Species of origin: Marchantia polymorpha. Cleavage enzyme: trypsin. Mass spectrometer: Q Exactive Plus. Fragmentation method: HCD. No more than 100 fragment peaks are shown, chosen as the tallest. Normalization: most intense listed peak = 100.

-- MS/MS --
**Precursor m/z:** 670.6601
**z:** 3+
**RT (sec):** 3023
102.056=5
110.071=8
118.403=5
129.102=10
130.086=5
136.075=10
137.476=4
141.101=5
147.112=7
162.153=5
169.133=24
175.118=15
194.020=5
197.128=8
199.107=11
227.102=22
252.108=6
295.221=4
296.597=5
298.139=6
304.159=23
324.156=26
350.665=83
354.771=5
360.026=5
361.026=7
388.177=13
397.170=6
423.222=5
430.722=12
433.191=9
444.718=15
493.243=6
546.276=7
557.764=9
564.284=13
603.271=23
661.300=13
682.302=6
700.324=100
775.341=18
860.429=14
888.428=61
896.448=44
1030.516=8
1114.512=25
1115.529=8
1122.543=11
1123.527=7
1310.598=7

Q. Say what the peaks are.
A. 175.118 y1 +R | 304.159 y2 +E | 603.271 y5 +PSD | 700.324 y6 +P | 350.665 y6^2+ | 896.448 y8 +PV | 1122.543 y10 +PE | 433.191 b4 | 546.276 b5 +L | 661.300 b6 +D | 775.341 b7 +N | 388.177 b7^2+ | 888.428 b8 +L | 444.718 b8^2+ | 493.243 b9^2+ +P | 1114.512 b10 +E | 557.764 b10^2+ | 682.302 y6-H2O | 860.429 a8 | 169.133 internal PV-CO | 197.128 internal PV | 199.107 internal PE-CO | 227.102 internal PE | 324.156 internal PEP | 397.170 internal PPSD | 423.222 internal PEPV | 102.056 imm E | 110.071 imm H

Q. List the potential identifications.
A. ASHHLDNLPEPVPPSDER
Match confidence: 99%

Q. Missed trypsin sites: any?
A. Missed sites: 0.

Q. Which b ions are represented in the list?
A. b4, b5, b6, b7, b8, b9 and b10.